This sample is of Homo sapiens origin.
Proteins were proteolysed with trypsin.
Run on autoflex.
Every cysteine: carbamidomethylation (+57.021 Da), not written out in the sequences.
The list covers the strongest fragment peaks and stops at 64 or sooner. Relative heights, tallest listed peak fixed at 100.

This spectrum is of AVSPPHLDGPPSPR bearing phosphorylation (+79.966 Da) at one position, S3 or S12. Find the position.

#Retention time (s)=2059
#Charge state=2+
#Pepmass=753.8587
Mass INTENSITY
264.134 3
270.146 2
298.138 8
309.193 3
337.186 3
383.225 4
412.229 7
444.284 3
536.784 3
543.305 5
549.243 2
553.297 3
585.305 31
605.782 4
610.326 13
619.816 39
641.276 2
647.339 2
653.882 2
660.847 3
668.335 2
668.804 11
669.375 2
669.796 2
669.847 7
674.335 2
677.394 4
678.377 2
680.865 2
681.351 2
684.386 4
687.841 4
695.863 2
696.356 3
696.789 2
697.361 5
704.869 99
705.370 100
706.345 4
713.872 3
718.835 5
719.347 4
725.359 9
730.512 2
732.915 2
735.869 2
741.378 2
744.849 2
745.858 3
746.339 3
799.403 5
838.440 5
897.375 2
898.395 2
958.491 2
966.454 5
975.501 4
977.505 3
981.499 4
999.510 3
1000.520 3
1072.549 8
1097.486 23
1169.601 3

With the modification at S3, the peptide reads AVS[+79.9663]PPHLDGPPSPR. Ion(s) y11(2+) at 585.305, y6 at 610.326 and y7 at 725.359: match for S3, no match for S12.

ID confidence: secure
Peaks accounted for:
337.186  b4-H3PO4
536.784  y10(2+)
585.305  y11(2+)
610.326  y6
619.816  y12-H3PO4(2+)
668.804  y12(2+)
684.386  b7-H3PO4
704.869  parent-H3PO4(2+)
705.370  parent-H3PO4(2+) isotope
725.359  y7
744.849  parent-H2O(2+)
799.403  b8-H3PO4
838.440  y8
897.375  b8
975.501  y9
1072.549  y10
1169.601  y11